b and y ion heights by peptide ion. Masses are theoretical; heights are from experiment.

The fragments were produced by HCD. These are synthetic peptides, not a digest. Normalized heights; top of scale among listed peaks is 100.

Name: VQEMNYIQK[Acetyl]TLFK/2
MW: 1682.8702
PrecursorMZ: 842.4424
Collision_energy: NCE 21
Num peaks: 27
147.113 17 y1
228.134 90 b2
294.181 28 y2
357.177 58 b3
407.265 20 y3
488.217 19 b4
508.313 28 y4
598.837 2 y9²⁺
602.260 13 b5
664.358 2 y10²⁺
678.419 33 y5
728.879 20 y11²⁺
765.324 25 b6
769.390 1 b12²⁺
792.908 30 y12²⁺
806.477 71 y6
878.408 18 b7
919.561 68 y7
1006.466 10 b8
1082.625 39 y8
1176.572 14 b9
1196.667 63 y9
1277.620 8 b10
1327.708 49 y10
1390.703 5 b11
1456.750 100 y11
1537.772 7 b12

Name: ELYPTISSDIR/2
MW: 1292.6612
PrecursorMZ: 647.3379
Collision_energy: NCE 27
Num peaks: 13
175.119 3 y1
243.134 33 b2
288.203 21 y2
406.197 5 b3
444.743 46 y8²⁺
490.262 4 y4
526.275 23 y9²⁺
577.294 19 y5
690.378 11 y6
717.382 2 b6
791.426 12 y7
888.479 100 y8
1051.542 13 y9

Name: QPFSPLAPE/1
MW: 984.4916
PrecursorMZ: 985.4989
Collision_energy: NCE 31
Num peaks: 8
245.113 100 y2
316.150 45 y3
373.187 22 b3
460.219 16 b4
526.287 36 y5
613.319 24 y6
670.356 21 b6
741.393 66 b7

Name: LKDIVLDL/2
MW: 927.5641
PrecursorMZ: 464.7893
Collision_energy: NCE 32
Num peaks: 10
132.102 99 y1
242.186 20 b2
247.129 100 y2
357.213 46 b3
360.213 6 y3
470.297 38 b4
569.366 65 b5
682.450 15 b6
797.477 24 b7
815.487 8 y7

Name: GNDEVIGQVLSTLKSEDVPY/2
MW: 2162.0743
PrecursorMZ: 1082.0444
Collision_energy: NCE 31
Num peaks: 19
279.134 100 y2
287.099 3 b3
378.202 2 y3
416.141 7 b4
515.210 8 b5
628.294 5 b6
813.374 2 b8
837.399 3 y7
893.447 1 b17²⁺
912.442 6 b9
1025.526 3 b10
1051.531 3 y9
1138.563 3 y10
1251.647 4 y11
1350.715 2 y12
1535.795 5 y14
1648.879 2 y15
1785.886 4 b17
1884.955 4 b18

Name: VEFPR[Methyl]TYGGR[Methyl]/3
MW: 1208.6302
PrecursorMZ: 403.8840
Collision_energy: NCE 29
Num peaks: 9
189.135 4 y1
229.118 12 b2
303.178 1 y3
417.733 35 y7²⁺
466.241 3 y4
482.748 13 b8²⁺
491.267 100 y8²⁺
555.788 74 y9²⁺
567.289 7 y5

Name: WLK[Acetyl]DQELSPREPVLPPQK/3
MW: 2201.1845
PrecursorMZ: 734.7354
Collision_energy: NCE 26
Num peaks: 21
147.113 3 y1
300.171 10 b2
372.224 3 y3
469.277 20 y4
470.276 11 b3
580.843 11 y10²⁺
585.303 3 b4
624.359 16 y11²⁺
680.901 10 y12²⁺
712.862 1 b11²⁺
745.422 7 y13²⁺
809.452 17 y14²⁺
810.923 3 b13²⁺
842.404 1 b6
866.965 48 y15²⁺
867.465 22 b14²⁺
952.018 100 y16²⁺
955.488 1 b7
1008.560 28 y17²⁺
1042.520 1 b8
1160.679 1 y10

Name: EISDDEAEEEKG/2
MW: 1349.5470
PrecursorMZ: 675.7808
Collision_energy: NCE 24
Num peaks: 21
204.134 19 y2
243.134 35 b2
330.166 3 b3
333.177 15 y3
445.193 2 b4
462.219 24 y4
511.201 2 y9²⁺
554.717 25 y10²⁺
560.220 2 b5
591.262 22 y5
611.260 4 y11²⁺
662.299 32 y6
689.262 2 b6
760.300 1 b7
791.342 16 y7
889.342 2 b8
906.369 21 y8
1018.385 2 b9
1021.396 20 y9
1108.428 100 y10
1147.427 2 b10

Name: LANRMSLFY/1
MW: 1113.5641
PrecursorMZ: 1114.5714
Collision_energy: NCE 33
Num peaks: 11
185.128 9 b2
299.171 13 b3
329.150 17 y2
455.272 99 b4
586.313 30 b5
673.345 24 b6
786.429 37 b7
816.407 12 y6
930.450 16 y7
933.497 100 b8
1001.487 12 y8

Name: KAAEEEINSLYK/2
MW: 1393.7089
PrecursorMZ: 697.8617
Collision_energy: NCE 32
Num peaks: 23
147.113 56 y1
200.139 24 b2
271.176 17 b3
310.176 100 y2
400.219 13 b4
423.260 13 y3
443.219 6 b8²⁺
486.735 19 b9²⁺
510.292 26 y4
529.262 11 b5
624.335 31 y5
658.304 17 b6
737.419 26 y6
771.388 20 b7
866.462 30 y7
885.431 15 b8
972.463 35 b9
995.504 43 y8
1085.547 39 b10
1124.547 31 y9
1195.584 85 y10
1248.611 17 b11
1266.621 76 y11

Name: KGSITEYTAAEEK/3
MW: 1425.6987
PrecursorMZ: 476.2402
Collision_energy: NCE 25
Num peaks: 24
137.081 4 b3²⁺
147.113 6 y1
203.103 1 y3²⁺
238.621 2 y4²⁺
244.147 1 b5²⁺
274.140 6 y5²⁺
276.155 17 y2
324.664 14 y6²⁺
386.240 13 b4
390.200 2 b7²⁺
405.198 10 y3
406.195 10 y7²⁺
440.724 12 b8²⁺
476.235 100 y4
487.287 11 b5
547.272 82 y5
616.330 82 b6
640.804 2 b12²⁺
648.320 71 y6
779.393 35 b7
811.383 22 y7
880.441 9 b8
940.426 4 y8
951.478 3 b9